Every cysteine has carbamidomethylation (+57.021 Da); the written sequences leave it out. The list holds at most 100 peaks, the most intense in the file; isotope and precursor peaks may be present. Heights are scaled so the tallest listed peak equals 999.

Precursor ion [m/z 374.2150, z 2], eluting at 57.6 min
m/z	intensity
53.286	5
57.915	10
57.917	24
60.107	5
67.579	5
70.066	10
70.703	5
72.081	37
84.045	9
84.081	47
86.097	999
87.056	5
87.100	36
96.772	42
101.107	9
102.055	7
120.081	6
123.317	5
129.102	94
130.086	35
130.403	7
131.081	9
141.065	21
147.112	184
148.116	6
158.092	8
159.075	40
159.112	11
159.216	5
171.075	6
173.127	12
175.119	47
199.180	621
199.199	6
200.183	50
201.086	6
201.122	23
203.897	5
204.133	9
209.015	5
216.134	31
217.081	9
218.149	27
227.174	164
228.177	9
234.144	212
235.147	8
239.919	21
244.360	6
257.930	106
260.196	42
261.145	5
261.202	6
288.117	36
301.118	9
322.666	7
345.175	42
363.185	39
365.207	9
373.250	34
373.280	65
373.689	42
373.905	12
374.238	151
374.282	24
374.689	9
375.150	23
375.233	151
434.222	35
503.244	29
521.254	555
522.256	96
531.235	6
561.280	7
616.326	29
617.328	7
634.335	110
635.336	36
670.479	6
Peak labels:
147.112: y1 +K
234.144: y2 +S
363.185: y3 +E
434.222: y4 +A
521.254: y5 +S
634.335: y6 +L
227.174: b2 +LL
129.102: y1-H2O
130.086: y1-NH3
216.134: y2-H2O
345.175: y3-H2O
503.244: y5-H2O
616.326: y6-H2O
199.180: a2
365.207: p-H2O²⁺
131.081: int SA-CO
141.065: int SA-H2O
159.075: int SA
173.127: int LS-CO
201.086: int AE
201.122: int LS
217.081: int ES
288.117: int SAE
375.150: int SAES
84.045: imm E-H2O
84.081: imm K-NH3
86.097: imm L/I
101.107: imm K
102.055: imm E
87.100: imm L/I M+1
148.116: y1 M+1
200.183: a2 M+1
228.177: b2 M+1
235.147: y2 M+1
522.256: y5 M+1
617.328: y6-H2O M+1
635.336: y6 M+1
Peptide candidates:
1) LLSAESK (prob. 99%)
Modifications: none | Explained intensity: 79% | Backbone bonds with an ion: 6 of 6 | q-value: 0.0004 | Neutral mass: 746.415 Da | Order not fixed by the main ion series: none

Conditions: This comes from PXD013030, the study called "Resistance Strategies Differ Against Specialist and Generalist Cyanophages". Sample conditions: organism: Synechococcus; treatment: cyanophage infection. The protein sample was treated with trypsin for digestion. The mass spectrometer used was Q Exactive, with HCD as the fragmentation method.